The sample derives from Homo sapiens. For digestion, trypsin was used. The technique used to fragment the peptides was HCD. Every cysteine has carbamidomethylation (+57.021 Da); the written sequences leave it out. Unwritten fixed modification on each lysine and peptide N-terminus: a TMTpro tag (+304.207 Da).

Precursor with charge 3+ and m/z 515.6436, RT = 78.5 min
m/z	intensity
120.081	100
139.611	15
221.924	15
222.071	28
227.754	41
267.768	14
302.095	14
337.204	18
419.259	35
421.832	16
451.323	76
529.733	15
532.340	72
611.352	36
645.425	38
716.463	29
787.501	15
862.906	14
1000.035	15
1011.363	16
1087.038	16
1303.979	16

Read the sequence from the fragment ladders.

The 3+ precursor at m/z 515.6436 corresponds to a neutral mass of 1543.909 Da.

The b ions, taken from the N-terminus, build up from a proton (1.007):
b1 419.259: +418.252 = N with the terminal +304.21
b2 532.340: +113.081 = L/I
b3 645.425: +113.085 = L/I
b4 716.463: +71.038 = A
b5 787.501: +71.038 = A
Last b ion to MH+ minus water: 739.40 = residues not identified by this step

Partial sequence: NLLAA{739.40}. Each L may be isoleucine.

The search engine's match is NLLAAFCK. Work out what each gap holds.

FC(cam)K(tmtpro) weighs 739.401, for the gap of 739.40.
The peptide's calculated mass is 1543.904 Da.

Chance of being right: 99%
Fragment matches: 120.081 Imm-F, 419.259 b_1, 451.323 y_1, 532.340 b_2, 611.352 y_2, 645.425 b_3, 716.463 b_4, 787.501 b_5